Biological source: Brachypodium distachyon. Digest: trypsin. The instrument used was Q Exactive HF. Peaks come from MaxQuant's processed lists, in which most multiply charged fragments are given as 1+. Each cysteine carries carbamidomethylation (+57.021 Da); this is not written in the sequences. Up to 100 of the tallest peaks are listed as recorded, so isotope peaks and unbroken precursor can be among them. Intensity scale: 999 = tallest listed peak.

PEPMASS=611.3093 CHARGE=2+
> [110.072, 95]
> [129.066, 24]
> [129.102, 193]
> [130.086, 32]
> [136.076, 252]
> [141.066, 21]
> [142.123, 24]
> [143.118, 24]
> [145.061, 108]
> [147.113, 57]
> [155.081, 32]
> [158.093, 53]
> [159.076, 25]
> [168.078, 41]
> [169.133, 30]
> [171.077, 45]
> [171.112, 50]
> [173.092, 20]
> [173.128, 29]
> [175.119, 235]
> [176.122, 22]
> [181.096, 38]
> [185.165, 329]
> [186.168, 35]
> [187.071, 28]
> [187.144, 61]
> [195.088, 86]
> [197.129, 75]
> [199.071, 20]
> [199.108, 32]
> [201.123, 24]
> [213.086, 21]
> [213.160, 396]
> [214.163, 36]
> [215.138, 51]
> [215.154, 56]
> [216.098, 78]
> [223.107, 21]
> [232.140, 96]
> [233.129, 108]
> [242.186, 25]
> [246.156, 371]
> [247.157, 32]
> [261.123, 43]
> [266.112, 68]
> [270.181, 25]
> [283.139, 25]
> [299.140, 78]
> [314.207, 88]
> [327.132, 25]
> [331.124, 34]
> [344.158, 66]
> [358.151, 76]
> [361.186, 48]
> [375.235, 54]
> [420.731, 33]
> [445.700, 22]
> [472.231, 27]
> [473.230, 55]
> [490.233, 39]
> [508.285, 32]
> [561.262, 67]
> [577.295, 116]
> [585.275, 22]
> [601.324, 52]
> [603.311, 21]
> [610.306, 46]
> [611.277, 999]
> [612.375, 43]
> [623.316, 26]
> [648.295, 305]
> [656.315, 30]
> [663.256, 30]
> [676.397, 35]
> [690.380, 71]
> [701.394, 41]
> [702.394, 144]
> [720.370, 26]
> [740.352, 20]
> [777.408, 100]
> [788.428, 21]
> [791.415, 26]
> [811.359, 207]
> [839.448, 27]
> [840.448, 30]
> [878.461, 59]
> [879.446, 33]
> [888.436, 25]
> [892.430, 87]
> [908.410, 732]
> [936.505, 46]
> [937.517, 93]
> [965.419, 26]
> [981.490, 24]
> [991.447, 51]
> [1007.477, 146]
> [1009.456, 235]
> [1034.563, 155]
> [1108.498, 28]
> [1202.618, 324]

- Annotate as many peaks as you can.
  175.119  y1
246.156  y2
361.186  y3
561.262  y5
648.295  y6
811.359  y7
908.410  y8
1009.456  y9
213.160  b2
314.207  b3
158.093  y1-NH3
344.158  y3-NH3
445.700  y8-H2O²⁺
991.447  y9-H2O
185.165  a2
141.066  int SA-H2O
159.076  int SA
171.112  int TP-CO
181.096  int TP-H2O
187.071  int DA
187.144  int LT-CO
197.129  int LT-H2O
199.108  int TP
215.138  int LT
233.129  int PY-CO
261.123  int PY
136.076  immonium Y
176.122  y1 isotope
186.168  a2 isotope
214.163  b2 isotope
247.157  y2 isotope

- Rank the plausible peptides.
  VLTPYSAEDAR
Match probability: 0.99